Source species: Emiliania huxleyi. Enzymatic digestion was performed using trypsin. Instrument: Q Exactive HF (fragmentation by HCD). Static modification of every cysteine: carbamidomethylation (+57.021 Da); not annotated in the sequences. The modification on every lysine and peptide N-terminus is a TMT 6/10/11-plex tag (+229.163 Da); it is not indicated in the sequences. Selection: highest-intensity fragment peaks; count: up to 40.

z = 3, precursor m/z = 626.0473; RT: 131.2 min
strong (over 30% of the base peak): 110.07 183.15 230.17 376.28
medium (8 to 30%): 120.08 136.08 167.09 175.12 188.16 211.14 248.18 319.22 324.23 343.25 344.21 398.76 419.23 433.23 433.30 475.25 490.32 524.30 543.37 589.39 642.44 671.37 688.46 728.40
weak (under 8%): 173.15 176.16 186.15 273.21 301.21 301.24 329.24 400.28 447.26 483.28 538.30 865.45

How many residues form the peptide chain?
Residue count: 14.

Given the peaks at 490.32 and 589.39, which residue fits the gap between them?
Measured gap 99.07 versus residue mass 99.07: a match to valine (V).

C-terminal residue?
Lysine (K).

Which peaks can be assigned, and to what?
imm(H) 110.07
int(PI-CO) 183.15
int(PI) 211.14
whole tag 230.17
int(PII) 324.23
b(1) 344.21
y(1) 376.28
b(6)^2+ 433.23
y(2) 433.30
a(2) 447.26
b(2) 475.25
y(3) 490.32
b(8)^2+ 538.30
y(4) 589.39
b(4) 671.37
y(5) 688.46
b(5) 728.40
b(6) 865.45

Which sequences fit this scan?
NMPVGHPIIVVGGK (confidence 99%)

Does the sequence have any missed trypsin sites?
None.

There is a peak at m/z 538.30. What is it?
The signal at m/z 538.30 is annotated b(8)^2+: the first 8 residues (NMPVGHPI), charge 2+.